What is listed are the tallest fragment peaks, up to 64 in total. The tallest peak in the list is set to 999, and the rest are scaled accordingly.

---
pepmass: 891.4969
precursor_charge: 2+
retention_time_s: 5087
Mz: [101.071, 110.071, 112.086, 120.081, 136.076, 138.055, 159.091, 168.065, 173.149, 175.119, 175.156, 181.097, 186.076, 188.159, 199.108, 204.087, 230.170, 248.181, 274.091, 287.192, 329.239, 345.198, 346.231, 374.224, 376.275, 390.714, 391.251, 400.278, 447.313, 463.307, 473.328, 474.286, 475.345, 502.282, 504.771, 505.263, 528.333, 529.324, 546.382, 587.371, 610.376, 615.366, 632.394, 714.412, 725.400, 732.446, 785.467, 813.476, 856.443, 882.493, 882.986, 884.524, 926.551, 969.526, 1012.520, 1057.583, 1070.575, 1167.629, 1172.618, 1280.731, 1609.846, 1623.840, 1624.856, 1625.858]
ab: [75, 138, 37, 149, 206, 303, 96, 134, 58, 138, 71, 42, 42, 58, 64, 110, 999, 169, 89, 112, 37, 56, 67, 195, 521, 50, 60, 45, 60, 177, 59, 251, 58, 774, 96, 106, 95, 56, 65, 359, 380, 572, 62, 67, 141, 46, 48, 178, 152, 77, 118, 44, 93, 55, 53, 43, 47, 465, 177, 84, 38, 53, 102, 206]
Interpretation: [TMT6plex]-GSQLPTIMDFSK[TMT6plex] [high]
Molecular formula: C74[13C]8H134N16[15N]2O23S; Intensity explained: 64%; Backbone bonds with an ion: 11 of 11; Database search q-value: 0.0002
Annotation:
101.071	Q immonium
120.081	F immonium
181.097	internal-PT-H2O
199.108	internal-PT
230.170	tag ion
287.192	b1
346.231	a2
374.224	b2
376.275	y1
463.307	y2
474.286	a3
502.282	b3
587.371	a4
610.376	y3
615.366	b4
725.400	y4
856.443	y5
882.493	prec-H2O^2
882.986	prec-NH3^2
926.551	b7
969.526	y6
1057.583	b8
1070.575	y7
1167.629	y8
1172.618	b9

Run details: Sample origin: Canis lupus. Sample details: material: serum. Cleaved with trypsin. Instrument of acquisition: Q Exactive.